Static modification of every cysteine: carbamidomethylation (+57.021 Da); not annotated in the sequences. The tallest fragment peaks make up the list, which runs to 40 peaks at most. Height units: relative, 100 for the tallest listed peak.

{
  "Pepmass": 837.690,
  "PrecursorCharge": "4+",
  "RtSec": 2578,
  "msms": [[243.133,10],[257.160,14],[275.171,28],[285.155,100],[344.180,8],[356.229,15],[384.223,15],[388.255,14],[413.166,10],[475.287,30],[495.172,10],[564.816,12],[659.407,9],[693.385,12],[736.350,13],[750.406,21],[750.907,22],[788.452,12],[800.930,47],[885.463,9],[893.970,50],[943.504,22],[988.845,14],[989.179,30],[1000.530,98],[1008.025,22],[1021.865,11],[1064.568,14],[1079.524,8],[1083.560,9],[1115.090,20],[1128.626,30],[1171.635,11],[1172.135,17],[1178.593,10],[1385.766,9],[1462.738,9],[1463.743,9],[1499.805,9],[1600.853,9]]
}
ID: VGQVTDYDKLTLEVWTNGSIKPDEAISLGAK (prob. 99%)
PTMs: none | Chemical formula: C149H239N37O50 | Calculated mass: 3346.7297 Da | Intensity explained: 96% | Bonds covered: 19 of 30 | Protein: DNA-directed RNA polymerase subunit alpha (rpoA, A3DJK1) | Protein's organism: Acetivibrio thermocellus | Stretches of unproven order: G2-Q3, T5-K9, G18-I20, P22-D23, A25-I26, G29-K31
Interpreted peaks:
ion	m/z
y3	275.171
y4	388.255
y5	475.287
y7	659.407
y8	788.452
y10	1000.530
y11	1128.626
y11++	564.816
y14	1385.766
y14++	693.385
y15	1499.805
y15++	750.406
y16	1600.853
y16++	800.930
y17++	893.970
y18++	943.504
y19++	1008.025
y20++	1064.568
y21++	1115.090
y22++	1171.635
y27+++	988.845
y28+++	1021.865
y30+++	1083.560
b3	285.155
b4	384.223
b13	1462.738
y9-H2O	885.463
a3	257.160
a4	356.229
int(LE)	243.133
int(TLE)	344.180
int(PDEA)	413.166
int(TDYD)	495.172
y15++ iso1	750.907
y27+++ iso1	989.179
y22++ iso1	1172.135
b13 iso1	1463.743

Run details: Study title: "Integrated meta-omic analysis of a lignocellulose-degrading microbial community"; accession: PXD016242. Sample details: organism: SEM1b microbial consortium (Ruminiclostridium thermocellum, Coprothermobacter proteolyticus, Methanothermobacter thermautotrophicus and others); material: cells from culture; medium: spruce cellulose medium; time: 13 h. The proteins were cleaved with trypsin. Fragment spectra were generated by HCD and measured on Q Exactive.